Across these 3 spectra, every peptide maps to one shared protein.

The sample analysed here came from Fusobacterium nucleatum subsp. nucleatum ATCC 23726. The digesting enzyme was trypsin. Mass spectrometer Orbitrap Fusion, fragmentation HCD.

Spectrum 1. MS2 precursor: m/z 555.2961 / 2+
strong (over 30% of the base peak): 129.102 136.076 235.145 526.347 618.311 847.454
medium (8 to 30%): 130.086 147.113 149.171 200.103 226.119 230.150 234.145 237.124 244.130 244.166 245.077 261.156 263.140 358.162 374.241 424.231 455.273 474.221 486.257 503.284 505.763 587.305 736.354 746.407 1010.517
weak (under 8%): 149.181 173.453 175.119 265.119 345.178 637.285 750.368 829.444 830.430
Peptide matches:
- VYTKDEINK	99%
Interpreted peaks: 136.08 is Y immonium; 235.15 is a(2); 129.10 is y(1)-H2O; 847.45 is y(7); 618.31 is y(5); 261.16 is y(2); 147.11 is y(1); 746.41 is y(6); 263.14 is b(2); 505.76 is y(8)^2+; 130.09 is y(1)-NH3; 230.15 is int(TK); 424.23 is y(7)^2+; 1010.52 is y(8); 244.13 is y(2)-NH3; 474.22 is int(TKDE); 374.24 is y(3); 503.28 is y(4); 736.35 is b(6); 237.12 is int(YT-CO); 486.26 is y(4)-NH3; 358.16 is int(DEI); 245.08 is int(DE); 830.43 is y(7)-NH3; 265.12 is int(YT); 829.44 is y(7)-H2O; 345.18 is int(TKD)

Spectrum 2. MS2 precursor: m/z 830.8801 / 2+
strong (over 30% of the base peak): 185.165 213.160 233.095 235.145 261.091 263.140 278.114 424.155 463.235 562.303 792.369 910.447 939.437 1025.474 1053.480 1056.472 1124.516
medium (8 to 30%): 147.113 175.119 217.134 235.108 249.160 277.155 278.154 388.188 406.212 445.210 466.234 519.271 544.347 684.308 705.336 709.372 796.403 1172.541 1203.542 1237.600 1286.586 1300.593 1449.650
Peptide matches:
- MEYLANFSGEVNMR	99%
Interpreted peaks: 261.09 is b(2); 1124.52 is y(10); 1053.48 is y(9); 792.37 is y(7); 233.10 is a(2); 424.16 is b(3); 939.44 is y(8); 175.12 is y(1); 1237.60 is y(11); 705.34 is y(6); 519.27 is y(4)
Further peaks fit a co-eluting peptide: IVYNFDNSFVGGAMK (2+, m/z 831.40): 147.11 is y(1); 213.16 is b(2); 278.15 is y(2); 406.21 is y(4); 463.24 is y(5); 562.30 is y(6); 709.37 is y(7); 796.40 is y(8); 910.45 is y(9); 1025.47 is y(10); 1172.54 is y(11); 1286.59 is y(12); 1449.65 is y(13)

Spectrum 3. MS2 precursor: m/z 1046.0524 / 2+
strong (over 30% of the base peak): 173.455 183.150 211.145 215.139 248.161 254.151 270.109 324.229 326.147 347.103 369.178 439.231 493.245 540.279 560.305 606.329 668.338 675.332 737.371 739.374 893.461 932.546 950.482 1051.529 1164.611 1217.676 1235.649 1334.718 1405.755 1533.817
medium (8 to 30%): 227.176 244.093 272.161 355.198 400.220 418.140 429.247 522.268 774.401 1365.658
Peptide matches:
- GAGTGLTGAAVAITGGVMLNMTK	99%
Interpreted peaks: 1051.53 is y(10); 1235.65 is y(12); 737.37 is y(6); 439.23 is b(6)-H2O; 950.48 is y(9); 493.25 is y(4); 1164.61 is y(11); 606.33 is y(5); 1334.72 is y(13); 540.28 is b(7)-H2O; 1405.76 is y(14); 1533.82 is y(16); 254.15 is int(TGL-H2O); 668.34 is b(9)-H2O; 248.16 is y(2); 215.14 is int(LT); 739.37 is b(10)-H2O; 326.15 is b(5)-H2O; 893.46 is y(8); 272.16 is int(TGL)

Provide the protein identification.
Putative glycolate oxidase, subunit GlcD (glcD, D5REL4).

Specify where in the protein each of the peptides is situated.
VYTKDEINK (25-33), GAGTGLTGAAVAITGGVMLNMTK (78-100), MEYLANFSGEVNMR (438-451).

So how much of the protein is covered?
46 of 475 amino acid residues (10%).